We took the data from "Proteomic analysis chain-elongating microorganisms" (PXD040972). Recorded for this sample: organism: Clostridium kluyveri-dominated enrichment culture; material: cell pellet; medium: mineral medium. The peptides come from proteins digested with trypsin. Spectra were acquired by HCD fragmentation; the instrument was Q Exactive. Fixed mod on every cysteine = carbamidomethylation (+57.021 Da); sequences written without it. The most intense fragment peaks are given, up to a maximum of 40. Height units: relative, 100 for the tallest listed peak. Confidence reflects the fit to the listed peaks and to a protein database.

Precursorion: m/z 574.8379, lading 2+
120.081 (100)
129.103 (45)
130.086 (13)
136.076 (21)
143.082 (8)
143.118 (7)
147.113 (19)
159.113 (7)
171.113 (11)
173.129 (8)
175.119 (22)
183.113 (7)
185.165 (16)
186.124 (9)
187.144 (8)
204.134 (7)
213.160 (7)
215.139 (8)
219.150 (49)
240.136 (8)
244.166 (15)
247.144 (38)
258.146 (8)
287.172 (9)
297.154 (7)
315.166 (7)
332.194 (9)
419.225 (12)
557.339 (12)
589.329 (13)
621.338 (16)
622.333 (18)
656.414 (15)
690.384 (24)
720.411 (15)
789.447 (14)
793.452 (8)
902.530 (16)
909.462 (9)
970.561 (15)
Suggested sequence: FVIVTGLSGAGK
Conf.: 99%
Modifications: none; Molecular formula: C53H89N13O15; Monoisotopic mass: 1147.6601 Da; Bond coverage: 8 of 11; Order not fixed by the main ion series: F1-V2, G6-L7, G9-A10
Assigned peaks: y1 147.113; y2 204.134; y4 332.194; y5 419.225; y7 589.329; y8 690.384; y9 789.447; y10 902.530; b2 247.144; y1-H2O 129.103; y1-NH3 130.086; y2-H2O 186.124; y3-NH3 258.146; y4-NH3 315.166; a2 219.150; internal-GL-CO 143.118; internal-GL 171.113; internal-VI-CO 185.165; internal-VI 213.160; F immonium 120.081